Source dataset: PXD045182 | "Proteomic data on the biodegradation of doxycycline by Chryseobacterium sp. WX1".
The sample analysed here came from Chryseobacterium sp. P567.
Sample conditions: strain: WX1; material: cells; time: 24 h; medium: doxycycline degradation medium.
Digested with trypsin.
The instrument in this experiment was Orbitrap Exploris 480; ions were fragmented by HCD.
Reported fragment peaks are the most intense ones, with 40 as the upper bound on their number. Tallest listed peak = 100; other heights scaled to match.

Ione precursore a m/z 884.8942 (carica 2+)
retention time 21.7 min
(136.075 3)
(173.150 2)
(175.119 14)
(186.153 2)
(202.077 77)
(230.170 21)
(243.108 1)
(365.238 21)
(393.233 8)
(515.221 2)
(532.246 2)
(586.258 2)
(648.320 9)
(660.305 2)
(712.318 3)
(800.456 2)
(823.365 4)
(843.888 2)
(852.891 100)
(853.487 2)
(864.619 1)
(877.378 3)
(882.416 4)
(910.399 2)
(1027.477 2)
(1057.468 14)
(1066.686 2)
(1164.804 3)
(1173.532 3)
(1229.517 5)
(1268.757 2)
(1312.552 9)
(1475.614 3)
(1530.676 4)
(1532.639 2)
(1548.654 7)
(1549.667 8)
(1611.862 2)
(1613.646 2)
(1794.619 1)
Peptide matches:
- (tmt)-YM(ox)GDFSYQNQDR 0.99
Chemical formula: C73[13C]4H110N19[15N]O26S
Theoretical neutral mass: 1767.7725 Da
Share of listed intensity explained: 64%
Backbone bonds with an ion: 8 of 11
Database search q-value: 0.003
Protein: TonB-dependent receptor (EU348_08880, A0A411DLW0)
Position in protein: 317-328
Order not shown by the fragments: G3-D4, N9-D11
Identified fragments:
(136.075 3) [imm(Y)]
(173.150 2) [?]
(175.119 14) [y1]
(186.153 2) [?]
(202.077 77) [?]
(230.170 21) [tag ion]
(243.108 1) [?]
(365.238 21) [a1]
(393.233 8) [b1]
(515.221 2) [y4-NH3]
(532.246 2) [y4]
(586.258 2) [?]
(648.320 9) [b4-CH4SO]
(660.305 2) [y5]
(712.318 3) [b4]
(800.456 2) [?]
(823.365 4) [y6]
(843.888 2) [?]
(852.891 100) [prec-CH4SO(2+)]
(853.487 2) [?]
(864.619 1) [?]
(877.378 3) [?]
(882.416 4) [b6-CH4SO]
(910.399 2) [y7]
(1027.477 2) [?]
(1057.468 14) [y8]
(1066.686 2) [?]
(1164.804 3) [?]
(1173.532 3) [b8-CH4SO]
(1229.517 5) [y10]
(1268.757 2) [?]
(1312.552 9) [y11-CH4SO]
(1475.614 3) [?]
(1530.676 4) [b11-CH4SO]
(1532.639 2) [?]
(1548.654 7) [?]
(1549.667 8) [?]
(1611.862 2) [?]
(1613.646 2) [?]
(1794.619 1) [?]